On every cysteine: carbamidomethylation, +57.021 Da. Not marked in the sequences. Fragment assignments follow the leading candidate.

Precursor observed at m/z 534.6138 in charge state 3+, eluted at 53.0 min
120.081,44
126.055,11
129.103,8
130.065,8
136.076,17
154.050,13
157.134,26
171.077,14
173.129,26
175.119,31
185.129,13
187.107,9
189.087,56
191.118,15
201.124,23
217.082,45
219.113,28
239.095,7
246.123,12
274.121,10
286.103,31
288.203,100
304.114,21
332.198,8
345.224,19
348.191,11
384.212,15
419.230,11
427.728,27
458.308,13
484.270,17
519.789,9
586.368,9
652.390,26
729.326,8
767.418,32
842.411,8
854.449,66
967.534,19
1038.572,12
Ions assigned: 175.12 y1 +R, 288.20 y2 +L, 345.22 y3 +G, 458.31 y4 +I, 652.39 y6 +GH, 767.42 y7 +N(deam), 384.21 y7^2, 854.45 y8 +S, 427.73 y8^2, 967.53 y9 +L, 484.27 y9^2, 1038.57 y10 +A, 519.79 y10^2, 217.08 b2 +SE, 304.11 b3 +S, 286.10 b3-H2O, 189.09 a2, 157.13 internal AL-CO, 173.13 internal SL-CO, 185.13 internal AL, 191.12 internal FA-CO, 201.12 internal SL, 219.11 internal FA, 332.20 internal LFA, 348.19 internal SLF, 419.23 internal SLFA, 120.08 imm. F
Ranking:
* SESLFALSN(deam)GHIGLR 0.99
Matched intensity: 85% | Bonds covered: 11 of 14 | From protein: Glycosyl transferase (FRAAL6633, Q0RBD0) | Residues: 27-41 | Species: Frankia alni | Observed mass: 1600.820 Da | Order taken from the database: S1-E2, L4-F5, G10-H11

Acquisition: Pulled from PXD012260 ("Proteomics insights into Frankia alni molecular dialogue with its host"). The sample is from Frankia alni ACN14a. The protease used was trypsin. Spectra from Q Exactive.